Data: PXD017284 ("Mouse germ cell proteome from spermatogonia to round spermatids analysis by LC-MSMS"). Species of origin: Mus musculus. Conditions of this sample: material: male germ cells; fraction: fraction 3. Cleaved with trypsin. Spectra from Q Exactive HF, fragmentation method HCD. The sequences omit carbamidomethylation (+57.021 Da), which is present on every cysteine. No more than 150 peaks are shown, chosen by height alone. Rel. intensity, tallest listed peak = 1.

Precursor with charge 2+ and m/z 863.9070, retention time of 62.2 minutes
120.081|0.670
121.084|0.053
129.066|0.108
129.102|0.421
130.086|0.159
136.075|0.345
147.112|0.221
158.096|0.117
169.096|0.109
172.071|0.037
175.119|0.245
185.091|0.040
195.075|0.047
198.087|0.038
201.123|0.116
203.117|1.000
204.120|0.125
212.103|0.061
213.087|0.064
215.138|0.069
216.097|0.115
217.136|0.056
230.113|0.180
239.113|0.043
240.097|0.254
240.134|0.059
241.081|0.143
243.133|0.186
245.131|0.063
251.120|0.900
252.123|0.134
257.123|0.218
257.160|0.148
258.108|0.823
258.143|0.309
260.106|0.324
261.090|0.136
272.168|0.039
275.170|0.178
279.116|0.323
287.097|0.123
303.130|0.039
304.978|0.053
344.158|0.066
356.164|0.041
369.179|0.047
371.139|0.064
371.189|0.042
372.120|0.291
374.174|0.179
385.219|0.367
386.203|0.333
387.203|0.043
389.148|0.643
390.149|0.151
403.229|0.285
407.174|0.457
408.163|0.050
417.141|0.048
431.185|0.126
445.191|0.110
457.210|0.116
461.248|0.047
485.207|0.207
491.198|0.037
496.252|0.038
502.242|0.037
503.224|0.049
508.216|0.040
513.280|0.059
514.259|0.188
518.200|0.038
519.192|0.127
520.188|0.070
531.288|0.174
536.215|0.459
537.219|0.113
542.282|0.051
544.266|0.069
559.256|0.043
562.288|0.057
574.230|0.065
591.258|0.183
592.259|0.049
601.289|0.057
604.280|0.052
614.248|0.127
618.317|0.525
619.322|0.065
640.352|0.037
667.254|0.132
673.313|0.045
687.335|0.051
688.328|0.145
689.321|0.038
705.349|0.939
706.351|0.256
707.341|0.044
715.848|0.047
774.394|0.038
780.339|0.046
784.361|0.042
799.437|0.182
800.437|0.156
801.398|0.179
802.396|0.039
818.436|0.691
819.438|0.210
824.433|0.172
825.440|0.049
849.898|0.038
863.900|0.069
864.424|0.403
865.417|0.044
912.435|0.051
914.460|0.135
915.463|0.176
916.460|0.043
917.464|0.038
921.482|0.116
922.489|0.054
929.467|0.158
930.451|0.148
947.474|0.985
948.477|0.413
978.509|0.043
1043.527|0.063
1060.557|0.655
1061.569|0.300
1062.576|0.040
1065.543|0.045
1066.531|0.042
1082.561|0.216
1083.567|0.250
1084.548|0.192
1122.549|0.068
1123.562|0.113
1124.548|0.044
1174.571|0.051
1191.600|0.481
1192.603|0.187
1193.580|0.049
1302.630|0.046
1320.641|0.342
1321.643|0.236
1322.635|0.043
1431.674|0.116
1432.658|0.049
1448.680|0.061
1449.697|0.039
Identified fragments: 120.081 = imm F, 121.084 = imm F iso1, 129.102 = y1-H2O, 130.086 = y1-NH3, 147.112 = y1, 198.087 = int SQ-H2O, 201.123 = int LS, 215.138 = int IE-CO, 216.097 = int SQ, 217.136 = int MI-CO, 230.113 = int QE-CO, 240.097 = int QE-H2O, 243.133 = int IE, 245.131 = int MI, 251.120 = a2, 252.123 = a2 iso1, 257.123 = int QQ, 257.160 = y2-H2O, 258.108 = int QE, 258.143 = y2-NH3, 260.106 = int MQ, 261.090 = int EM, 275.170 = y2, 279.116 = b2, 303.130 = int SSQ, 344.158 = int SQQ, 356.164 = int EMI-H2O, 371.139 = int MQE-H2O, 374.174 = int EMI, 385.219 = y3-H2O, 386.203 = y3-NH3, 387.203 = y3-NH3 iso1, 389.148 = int MQE, 390.149 = int MQE iso1, 403.229 = y3, 407.174 = b3, 431.185 = int SSQQ, 508.216 = a4, 513.280 = y4-H2O, 514.259 = y4-NH3, 518.200 = b4-H2O, 519.192 = b4-NH3, 520.188 = int MQEM, 531.288 = y4, 536.215 = b4, 537.219 = b4 iso1, 601.289 = y5-NH3, 618.317 = y5, 619.322 = y5 iso1, 667.254 = b5, 687.335 = y6-H2O, 688.328 = y6-NH3, 705.349 = y6, 706.351 = y6 iso1, 715.848 = y12-H2O(2+), 780.339 = b6, 801.398 = y7-NH3, 802.396 = y7-NH3 iso1, 818.436 = y7, 819.438 = y7 iso1, 929.467 = y8-H2O, 930.451 = y8-NH3, 947.474 = y8, 948.477 = y8 iso1, 1043.527 = y9-NH3, 1060.557 = y9, 1061.569 = y9 iso1, 1062.576 = y9 iso2, 1174.571 = y10-NH3, 1191.600 = y10, 1192.603 = y10 iso1, 1302.630 = y11-H2O, 1320.641 = y11, 1321.643 = y11 iso1, 1431.674 = y12-NH3
Match: FMQEMIELSSQQQK
Posterior probability: 99%
Monoisotopic mass: 1725.8066 Da | Mass error: -4.1 ppm | Intensity explained: 69% | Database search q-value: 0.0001 | Observed mass: 1725.799 Da | Order taken from the database: F1-M2